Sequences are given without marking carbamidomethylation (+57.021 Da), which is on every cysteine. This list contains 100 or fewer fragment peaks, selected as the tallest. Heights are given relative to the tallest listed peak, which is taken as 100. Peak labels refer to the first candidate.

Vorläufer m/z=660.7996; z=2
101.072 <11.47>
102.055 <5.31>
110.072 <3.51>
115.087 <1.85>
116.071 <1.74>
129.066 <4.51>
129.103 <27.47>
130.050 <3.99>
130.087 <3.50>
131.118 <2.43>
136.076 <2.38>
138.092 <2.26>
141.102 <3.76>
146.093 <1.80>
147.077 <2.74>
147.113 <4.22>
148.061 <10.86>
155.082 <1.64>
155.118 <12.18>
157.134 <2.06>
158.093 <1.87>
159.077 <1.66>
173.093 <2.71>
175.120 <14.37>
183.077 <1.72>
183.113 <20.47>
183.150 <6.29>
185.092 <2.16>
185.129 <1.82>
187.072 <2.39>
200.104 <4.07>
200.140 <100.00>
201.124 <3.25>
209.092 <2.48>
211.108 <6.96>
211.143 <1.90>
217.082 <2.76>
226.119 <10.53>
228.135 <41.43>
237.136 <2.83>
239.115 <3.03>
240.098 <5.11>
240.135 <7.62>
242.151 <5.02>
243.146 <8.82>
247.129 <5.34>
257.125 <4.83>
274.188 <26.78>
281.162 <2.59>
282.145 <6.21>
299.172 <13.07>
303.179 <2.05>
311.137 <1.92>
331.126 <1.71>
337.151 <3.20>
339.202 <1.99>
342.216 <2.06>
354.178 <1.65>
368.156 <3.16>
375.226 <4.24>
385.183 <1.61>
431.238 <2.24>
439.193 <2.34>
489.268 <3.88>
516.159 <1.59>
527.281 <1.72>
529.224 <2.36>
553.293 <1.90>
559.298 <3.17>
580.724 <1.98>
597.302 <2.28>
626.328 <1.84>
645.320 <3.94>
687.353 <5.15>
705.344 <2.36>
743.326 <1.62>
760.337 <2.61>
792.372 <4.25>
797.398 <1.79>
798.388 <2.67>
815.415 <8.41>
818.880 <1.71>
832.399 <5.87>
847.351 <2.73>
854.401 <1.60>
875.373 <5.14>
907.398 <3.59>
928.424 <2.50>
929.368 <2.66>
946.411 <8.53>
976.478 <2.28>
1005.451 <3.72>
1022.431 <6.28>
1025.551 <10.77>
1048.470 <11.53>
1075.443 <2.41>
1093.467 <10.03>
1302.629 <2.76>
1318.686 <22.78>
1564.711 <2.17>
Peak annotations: immonium E at 102.055 | y1-H2O at 130.050 | y1 at 148.061 | a2 at 200.140 | b2-NH3 at 211.108 | b2 at 228.135 | y2 at 247.129 | b3-H2O at 281.162 | b3-NH3 at 282.145 | b3 at 299.172 | SEN internal at 331.126 | NKV internal at 342.216 | y3 at 375.226 | y4 at 489.268 | b5 at 529.224 | y6 at 705.344 | y7 at 792.372 | y8 at 907.398 | y9 at 1022.431 | y10 at 1093.467
What it could be:
#1 NLADDSSENKVE - 0.99
Formula: C52H85N15O25 | Calculated mass: 1319.5841 Da | Backbone bonds with an ion: 9 of 11 | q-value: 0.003 | Observed mass: 1319.585 Da | Cleavage: one end was not made by the enzyme | Residues whose order the peaks leave open: N1-L2, S7-E8

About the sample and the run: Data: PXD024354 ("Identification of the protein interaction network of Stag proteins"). Source species: Homo sapiens. Sample conditions: strain: HCT116 RAD21-mAID-mClover OsTIR1; material: chromatin-bound protein immunoprecipitate. Digestion was done with trypsin. Which instrument? Q Exactive. Where isotope peaks gave a fragment's charge, it was converted to its singly charged m/z.